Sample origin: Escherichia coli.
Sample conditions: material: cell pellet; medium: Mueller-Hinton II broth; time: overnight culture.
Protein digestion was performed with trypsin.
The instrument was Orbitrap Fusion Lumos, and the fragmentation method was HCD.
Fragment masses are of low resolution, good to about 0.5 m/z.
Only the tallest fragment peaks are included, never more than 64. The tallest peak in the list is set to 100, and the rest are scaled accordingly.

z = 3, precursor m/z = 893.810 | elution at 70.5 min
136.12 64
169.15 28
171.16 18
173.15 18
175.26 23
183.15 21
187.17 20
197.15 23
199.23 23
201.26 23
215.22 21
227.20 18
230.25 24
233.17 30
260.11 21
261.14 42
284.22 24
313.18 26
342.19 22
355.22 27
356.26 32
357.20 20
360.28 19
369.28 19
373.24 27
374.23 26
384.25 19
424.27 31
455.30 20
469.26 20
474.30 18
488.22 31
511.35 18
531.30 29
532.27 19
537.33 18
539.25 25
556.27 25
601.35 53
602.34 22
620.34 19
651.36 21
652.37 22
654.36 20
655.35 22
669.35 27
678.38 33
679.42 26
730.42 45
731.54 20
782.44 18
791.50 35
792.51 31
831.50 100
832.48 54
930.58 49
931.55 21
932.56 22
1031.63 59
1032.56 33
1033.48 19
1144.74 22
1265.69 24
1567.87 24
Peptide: SANSLTLINPTPYYLTVTELNAGAR, probability 90%
Modifications: none
Elemental formula: C119H191N31O39
Calculated monoisotopic mass: 2678.3915 Da
Matched intensity: 47%
Organism: Escherichia coli
Observed mass: 2678.408 Da
Annotated peaks: 831.50 -> y8; 136.12 -> immonium Y; 1031.63 -> y10; 832.48 -> y8 M+1; 601.35 -> y6; 930.58 -> y9; 730.42 -> y7; 1032.56 -> y10 M+1; 356.26 -> y4-H2O; 488.22 -> y5; 669.35 -> b7-H2O; 374.23 -> y4; 556.27 -> b6-H2O; 1567.87 -> y14; 175.26 -> y1; 602.34 -> y6 M+1; 342.19 -> b4-H2O; 1144.74 -> y11; 931.55 -> y9 M+1; 654.36 -> y12 2+; 455.30 -> b5-H2O; 731.54 -> y7 M+1; 360.28 -> b4; 782.44 -> b8-H2O